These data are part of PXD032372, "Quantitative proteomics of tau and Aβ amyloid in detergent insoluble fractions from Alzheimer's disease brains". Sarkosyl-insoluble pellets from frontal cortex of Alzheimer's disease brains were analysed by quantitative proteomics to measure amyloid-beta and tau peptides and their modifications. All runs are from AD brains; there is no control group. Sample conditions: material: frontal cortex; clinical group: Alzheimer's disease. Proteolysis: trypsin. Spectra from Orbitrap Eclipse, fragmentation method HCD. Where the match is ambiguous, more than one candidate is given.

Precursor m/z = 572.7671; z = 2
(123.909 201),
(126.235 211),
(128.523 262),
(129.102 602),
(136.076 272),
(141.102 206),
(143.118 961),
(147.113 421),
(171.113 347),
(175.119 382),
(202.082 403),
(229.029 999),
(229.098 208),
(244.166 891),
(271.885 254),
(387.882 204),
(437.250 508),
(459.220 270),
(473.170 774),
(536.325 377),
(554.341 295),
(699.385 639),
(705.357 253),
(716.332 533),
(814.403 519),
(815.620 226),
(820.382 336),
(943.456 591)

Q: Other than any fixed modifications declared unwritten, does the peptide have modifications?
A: No.

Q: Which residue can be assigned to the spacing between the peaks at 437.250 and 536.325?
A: Observed difference: 99.075. Matching residue: valine (V). Residue mass: 99.068.

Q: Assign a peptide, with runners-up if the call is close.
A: SNEDYVYVR (confidence 99%)

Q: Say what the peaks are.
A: 175.119 -> y1; 437.250 -> y3; 536.325 -> y4; 699.385 -> y5; 814.403 -> y6; 943.456 -> y7; 202.082 -> b2; 136.076 -> immonium Y

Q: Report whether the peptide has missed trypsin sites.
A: None were missed.

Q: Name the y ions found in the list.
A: y1, y3, y4, y5, y6 and y7.

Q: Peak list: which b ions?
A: b2.